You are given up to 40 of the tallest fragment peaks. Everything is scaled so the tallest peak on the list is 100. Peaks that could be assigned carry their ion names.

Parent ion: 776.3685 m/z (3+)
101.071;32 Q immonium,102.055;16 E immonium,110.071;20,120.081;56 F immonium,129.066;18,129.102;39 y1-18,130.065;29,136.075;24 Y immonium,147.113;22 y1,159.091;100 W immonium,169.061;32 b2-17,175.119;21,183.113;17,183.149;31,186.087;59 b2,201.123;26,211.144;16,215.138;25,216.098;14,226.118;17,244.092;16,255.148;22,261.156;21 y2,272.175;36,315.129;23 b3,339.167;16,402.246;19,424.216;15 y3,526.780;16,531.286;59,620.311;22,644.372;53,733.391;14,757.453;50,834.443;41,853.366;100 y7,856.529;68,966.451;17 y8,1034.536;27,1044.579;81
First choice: GQELASQSFINWIGNEEYNK
Posterior probability: 0.90
Close rivals: none found
Theoretical neutral mass: 2326.0866 Da; Matched intensity: 42%; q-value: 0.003; Source protein: Phosphomannomutase (DASC09_009370, A0AAV5QFT5); Position in protein: 84-103; Measured neutral mass: 2326.084 Da; Specificity: one end was not made by the enzyme; Order not shown by the fragments: G1-Q2, L4-W12, G14-E17

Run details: The sample under study is from Saccharomycopsis capsularis. The study asks whether the conserved tRNA-Leu(CAG) gene in Saccharomycopsis yeasts contributes to translation of CUG codons as leucine, particularly in sporulation genes. This dataset holds proteomic peak lists from wild-type S. capsularis grown under sporulation conditions, used to detect the amino acid at CUG codon sites. The sample was digested using trypsin. Instrument | Q Exactive. These are deconvoluted peaks, so an ion of higher charge, the precursor included, can appear at its 1+ m/z.